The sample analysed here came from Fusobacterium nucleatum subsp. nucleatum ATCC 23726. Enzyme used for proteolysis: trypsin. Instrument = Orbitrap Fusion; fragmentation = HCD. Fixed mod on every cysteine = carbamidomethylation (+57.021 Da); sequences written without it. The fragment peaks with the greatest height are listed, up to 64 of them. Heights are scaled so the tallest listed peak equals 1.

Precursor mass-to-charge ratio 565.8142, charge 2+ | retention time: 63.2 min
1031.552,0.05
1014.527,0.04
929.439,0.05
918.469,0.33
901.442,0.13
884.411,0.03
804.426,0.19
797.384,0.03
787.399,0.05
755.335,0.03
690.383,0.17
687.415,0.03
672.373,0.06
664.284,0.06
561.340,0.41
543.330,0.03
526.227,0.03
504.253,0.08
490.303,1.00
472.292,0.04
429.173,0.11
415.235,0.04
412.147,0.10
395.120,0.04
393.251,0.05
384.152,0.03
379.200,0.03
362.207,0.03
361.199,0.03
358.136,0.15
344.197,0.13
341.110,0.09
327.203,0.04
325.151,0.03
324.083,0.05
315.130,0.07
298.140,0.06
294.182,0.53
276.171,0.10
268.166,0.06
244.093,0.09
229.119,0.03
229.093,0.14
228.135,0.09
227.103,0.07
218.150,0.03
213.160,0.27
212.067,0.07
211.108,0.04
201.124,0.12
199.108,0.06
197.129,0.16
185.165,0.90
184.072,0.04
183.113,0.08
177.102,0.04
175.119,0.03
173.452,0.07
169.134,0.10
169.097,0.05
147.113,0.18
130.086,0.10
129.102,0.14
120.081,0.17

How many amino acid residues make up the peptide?
The peptide has 10 residues.

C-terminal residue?
The residue is lysine (K).

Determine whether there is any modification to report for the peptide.
None to report.

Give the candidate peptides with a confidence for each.
VLNNEAPVFK (0.99)

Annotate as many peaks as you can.
immonium F 120.081
y1-H2O 129.102
y1-NH3 130.086
y1 147.113
int AP 169.097
int PV-CO 169.134
a2 185.165
int PV 197.129
b2 213.160
int LN 228.135
int NN 229.093
int NE 244.093
int APV 268.166
y2-H2O 276.171
y2 294.182
int EAP 298.140
int NEA 315.130
b3 327.203
int PVF 344.197
int NNE 358.136
y3 393.251
int APVF 415.235
int NNEA 429.173
y4-H2O 472.292
y4 490.303
y5 561.340
y6-H2O 672.373
y6 690.383
y7-NH3 787.399
y7 804.426
y8-NH3 901.442
y8 918.469
y9-NH3 1014.527
y9 1031.552